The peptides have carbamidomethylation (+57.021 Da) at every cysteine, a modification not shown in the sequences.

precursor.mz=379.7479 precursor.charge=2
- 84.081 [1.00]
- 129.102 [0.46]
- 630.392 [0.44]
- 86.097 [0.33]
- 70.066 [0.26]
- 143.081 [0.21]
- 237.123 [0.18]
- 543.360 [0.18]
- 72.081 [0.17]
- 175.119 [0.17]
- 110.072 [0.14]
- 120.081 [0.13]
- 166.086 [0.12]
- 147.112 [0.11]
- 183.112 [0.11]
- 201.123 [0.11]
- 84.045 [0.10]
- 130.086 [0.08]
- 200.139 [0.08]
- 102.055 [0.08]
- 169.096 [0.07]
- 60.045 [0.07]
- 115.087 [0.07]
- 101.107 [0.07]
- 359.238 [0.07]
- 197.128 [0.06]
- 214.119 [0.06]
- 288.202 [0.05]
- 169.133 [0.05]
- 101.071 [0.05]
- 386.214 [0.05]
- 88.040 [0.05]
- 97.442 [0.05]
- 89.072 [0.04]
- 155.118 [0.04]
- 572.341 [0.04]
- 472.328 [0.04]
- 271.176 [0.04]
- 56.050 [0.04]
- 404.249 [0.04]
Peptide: KSALALR
Probability correct: 99%
PTMs: none | Calculated monoisotopic mass: 757.4810 Da | From protein: PALM2-AKAP2 fusion protein (Pakap, O54931) | Precursor neutral mass: 757.481 Da | Order not fixed by the main ion series: none
Explained peaks:
| m/z | ion |
|---|---|
| 60.045 | imm. S |
| 84.081 | imm. K-NH3 |
| 86.097 | imm. L/I |
| 101.107 | a(1) |
| 175.119 | y(1) |
| 271.176 | y(2)-NH3 |
| 288.202 | y(2) |
| 359.238 | y(3) |
| 472.328 | y(4) |
| 543.360 | y(5) |
| 630.392 | y(6) |

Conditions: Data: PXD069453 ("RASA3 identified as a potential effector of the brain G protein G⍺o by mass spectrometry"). Sampled organism(s): Mus musculus. Sample details: material: whole brain lysate immunoprecipitate; treatment: control IgG IP; extract: gel plug in-gel tryptic digest. Protease used: trypsin. Tandem mass spectra were obtained on Q Exactive Plus by means of HCD fragmentation.